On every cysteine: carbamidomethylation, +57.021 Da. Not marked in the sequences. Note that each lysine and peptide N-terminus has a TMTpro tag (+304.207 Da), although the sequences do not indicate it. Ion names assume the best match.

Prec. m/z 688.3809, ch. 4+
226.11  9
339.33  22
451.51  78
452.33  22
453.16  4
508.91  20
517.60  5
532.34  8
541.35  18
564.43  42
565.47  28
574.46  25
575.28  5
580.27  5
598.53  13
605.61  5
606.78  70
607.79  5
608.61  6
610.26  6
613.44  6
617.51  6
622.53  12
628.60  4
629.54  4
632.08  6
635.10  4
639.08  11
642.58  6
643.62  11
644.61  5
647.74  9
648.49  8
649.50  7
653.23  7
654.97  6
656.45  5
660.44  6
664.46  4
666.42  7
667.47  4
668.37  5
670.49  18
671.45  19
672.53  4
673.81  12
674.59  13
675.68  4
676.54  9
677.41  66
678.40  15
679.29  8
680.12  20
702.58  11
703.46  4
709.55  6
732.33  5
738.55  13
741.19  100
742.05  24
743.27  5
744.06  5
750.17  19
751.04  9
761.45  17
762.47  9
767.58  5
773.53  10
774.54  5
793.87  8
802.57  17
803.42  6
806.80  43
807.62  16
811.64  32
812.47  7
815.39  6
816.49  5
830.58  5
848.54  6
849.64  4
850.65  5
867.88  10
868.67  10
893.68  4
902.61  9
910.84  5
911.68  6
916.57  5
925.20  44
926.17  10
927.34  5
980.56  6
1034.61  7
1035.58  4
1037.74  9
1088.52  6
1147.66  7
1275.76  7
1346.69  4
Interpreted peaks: y1++ = 226.11; y3++ = 339.33; y1+ = 451.51; y1+ M+1 = 452.33; y6++ = 508.91; b7++ = 574.46; y2+ = 580.27; y8++ = 639.08; b9++ = 673.81; y3+ = 677.41; y3+ M+1 = 678.40; y10++ = 738.55; b4+ = 761.45; b4+ M+1 = 762.47; y11++ or b11-H2O++ = 802.57; b11++ = 811.64; b5-H2O+ = 830.58; b5+ = 848.54; b12++ = 867.88; y5+ = 902.61; b13++ = 925.20; b6+ = 1034.61; b6+ M+1 = 1035.58; b15++ = 1037.74; b7+ = 1147.66; b8+ = 1275.76; b9+ = 1346.69
Candidate peptides:
1. ETLISWLQAQM[Oxidation]LNPQPEK (prob. 99%)
Modified residues: oxidation on M11 | Calculated mass: 2749.4970 Da | Mass error: -0.9 ppm | Intensity explained: 38% | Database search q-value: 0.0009 | From protein: Exportin-T (XPOT, O43592) | Location: 81-98 | Taxon: Homo sapiens | Measured neutral mass: 2749.494 Da | Residues whose order the peaks leave open: E1-I4, P14-Q15

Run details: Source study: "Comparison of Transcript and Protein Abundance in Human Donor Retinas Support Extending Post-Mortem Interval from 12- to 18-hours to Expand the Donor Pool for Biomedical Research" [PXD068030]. The sample material stems from Homo sapiens. Sample details: material: retina (macular punch inferior to fovea); mixed in multiplex: post-mortem interval 12 h and 18 h, 7 donors; fraction: high pH fraction 33% acetonitrile. Protease: trypsin. Acquisition details: instrument Orbitrap Eclipse, fragmentation CID. The fragment scans are low resolution (about ±0.5 m/z).